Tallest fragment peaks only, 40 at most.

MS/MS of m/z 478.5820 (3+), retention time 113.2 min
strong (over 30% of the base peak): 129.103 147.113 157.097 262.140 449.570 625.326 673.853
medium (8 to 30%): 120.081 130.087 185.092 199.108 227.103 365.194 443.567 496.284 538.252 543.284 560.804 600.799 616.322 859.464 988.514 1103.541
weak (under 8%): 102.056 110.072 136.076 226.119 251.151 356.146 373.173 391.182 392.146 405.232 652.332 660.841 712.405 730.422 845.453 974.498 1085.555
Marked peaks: 102.056 [imm. E], 120.081 [imm. F], 129.103 [y1-H2O], 130.087 [y1-NH3], 147.113 [y1], 157.097 [a2], 185.092 [b2], 199.108 [int. PE-CO], 227.103 [int. PE], 262.140 [y2], 356.146 [int. PEE], 373.173 [y3-H2O], 391.182 [y3], 392.146 [int. FQ(deam)D], 449.570 [y11(3+)], 496.284 [y8(2+)], 538.252 [y4], 560.804 [y9(2+)], 616.322 [y10-H2O(2+)], 625.326 [y10(2+)], 673.853 [y11(2+)]
Likeliest peptide: SPEELRAIFQ(deam)DK
Assignment confidence: near certain
Runners-up: none
Calculated monoisotopic mass: 1432.7198 Da
Explained intensity: 81%
Bonds covered: 8 of 11
Organism: Mus musculus
Precursor neutral mass: 1432.724 Da
Stretches of unproven order: L5-I8

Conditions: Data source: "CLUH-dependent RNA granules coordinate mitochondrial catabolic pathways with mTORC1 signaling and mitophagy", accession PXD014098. Derived from Mus musculus. Experimental condition: material: primary hepatocytes; genotype: liver-specific Cluh knockout. The proteins underwent trypsin digestion. Acquisition details: instrument Q Exactive, fragmentation HCD.